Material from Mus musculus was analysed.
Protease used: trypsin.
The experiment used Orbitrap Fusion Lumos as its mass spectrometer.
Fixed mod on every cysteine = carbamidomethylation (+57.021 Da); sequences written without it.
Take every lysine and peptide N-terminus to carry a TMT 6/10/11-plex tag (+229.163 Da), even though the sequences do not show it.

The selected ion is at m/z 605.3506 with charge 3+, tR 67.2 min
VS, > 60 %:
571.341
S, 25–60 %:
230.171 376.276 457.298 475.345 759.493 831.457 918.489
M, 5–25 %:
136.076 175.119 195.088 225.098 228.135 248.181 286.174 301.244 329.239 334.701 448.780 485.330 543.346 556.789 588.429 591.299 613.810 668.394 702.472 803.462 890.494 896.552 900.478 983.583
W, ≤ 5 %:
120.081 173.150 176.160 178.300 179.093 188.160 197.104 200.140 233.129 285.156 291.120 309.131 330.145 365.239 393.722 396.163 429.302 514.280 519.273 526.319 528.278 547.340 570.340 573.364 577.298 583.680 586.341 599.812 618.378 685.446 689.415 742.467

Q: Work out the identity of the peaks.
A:
- imm(Y), 136.08
- internal HG, 195.09
- internal SH-CO, 197.10
- internal NI-CO, 200.14
- internal SH, 225.10
- internal NI, 228.14
- tag ion, 230.17
- internal GNI, 285.16
- a1, 301.24
- internal HGN, 309.13
- b1, 329.24
- y1, 376.28
- internal SHGN, 396.16
- a2, 429.30
- y6++, 448.78
- b2, 457.30
- y2, 475.35
- b7-H2O++, 519.27
- b7++, 528.28
- a3, 543.35
- b8++, 556.79
- b3, 571.34
- y3, 588.43
- b9++, 613.81
- b4, 668.39
- y4-NH3, 685.45
- y4, 702.47
- y5-NH3, 742.47
- y5, 759.49
- a5, 803.46
- b5, 831.46
- a6, 890.49
- y6, 896.55
- b6-H2O, 900.48
- b6, 918.49
- y7, 983.58

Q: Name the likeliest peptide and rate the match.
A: {"VQNPYSHGNIVK": 0.99}

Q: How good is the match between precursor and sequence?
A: Against the calculated m/z of 605.3490, the error is +2.6 ppm.